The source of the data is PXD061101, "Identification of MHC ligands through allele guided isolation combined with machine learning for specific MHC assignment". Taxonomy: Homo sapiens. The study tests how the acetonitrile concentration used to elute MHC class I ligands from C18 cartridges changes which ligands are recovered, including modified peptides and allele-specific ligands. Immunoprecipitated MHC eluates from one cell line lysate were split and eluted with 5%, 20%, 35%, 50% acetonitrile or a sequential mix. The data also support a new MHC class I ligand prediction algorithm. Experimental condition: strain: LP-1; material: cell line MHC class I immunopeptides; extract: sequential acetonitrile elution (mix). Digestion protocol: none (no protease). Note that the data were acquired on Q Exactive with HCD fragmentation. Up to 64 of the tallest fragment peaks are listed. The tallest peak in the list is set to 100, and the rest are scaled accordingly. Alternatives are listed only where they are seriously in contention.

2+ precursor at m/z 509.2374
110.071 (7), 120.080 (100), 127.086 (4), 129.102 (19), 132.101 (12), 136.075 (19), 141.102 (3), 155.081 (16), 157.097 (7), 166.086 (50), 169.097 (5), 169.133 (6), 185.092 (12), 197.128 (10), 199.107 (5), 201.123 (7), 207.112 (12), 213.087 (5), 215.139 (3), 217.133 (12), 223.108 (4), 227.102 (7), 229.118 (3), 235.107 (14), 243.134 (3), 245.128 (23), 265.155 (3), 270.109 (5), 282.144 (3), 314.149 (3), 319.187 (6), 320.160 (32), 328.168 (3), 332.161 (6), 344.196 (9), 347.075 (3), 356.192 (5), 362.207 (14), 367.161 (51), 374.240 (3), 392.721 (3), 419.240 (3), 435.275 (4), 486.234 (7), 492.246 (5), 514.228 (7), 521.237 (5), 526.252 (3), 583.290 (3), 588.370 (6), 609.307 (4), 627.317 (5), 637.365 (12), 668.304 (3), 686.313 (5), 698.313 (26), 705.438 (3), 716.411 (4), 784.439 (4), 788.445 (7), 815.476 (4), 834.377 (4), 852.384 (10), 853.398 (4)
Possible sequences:
1. SPFPGPDPGF [99%]
Modifications: none; Calculated mass: 1016.4603 Da; Intensity explained: 61%; Protein: Pygopus homolog 2 (PYGO2, Q9BRQ0); Protein positions: 242-251; Organism: Homo sapiens; Neutral mass: 1016.460 Da
Annotated peaks:
m/z 166.086: y1
m/z 223.108: y2
m/z 320.160: y3
m/z 686.313: y7
m/z 185.092: b2
m/z 332.161: b3
m/z 486.234: b5
m/z 583.290: b6
m/z 698.313: b7
m/z 852.384: b9
m/z 514.228: y5-H2O
m/z 668.304: y7-H2O
m/z 314.149: b3-H2O
m/z 834.377: b9-H2O
m/z 157.097: a2
m/z 127.086: int PG-CO
m/z 155.081: int PG
m/z 213.087: int PD
m/z 217.133: int PF-CO
m/z 245.128: int PF
m/z 270.109: int GPD
m/z 367.161: int PGPD
m/z 521.237: int PGPDPG
m/z 120.080: F immonium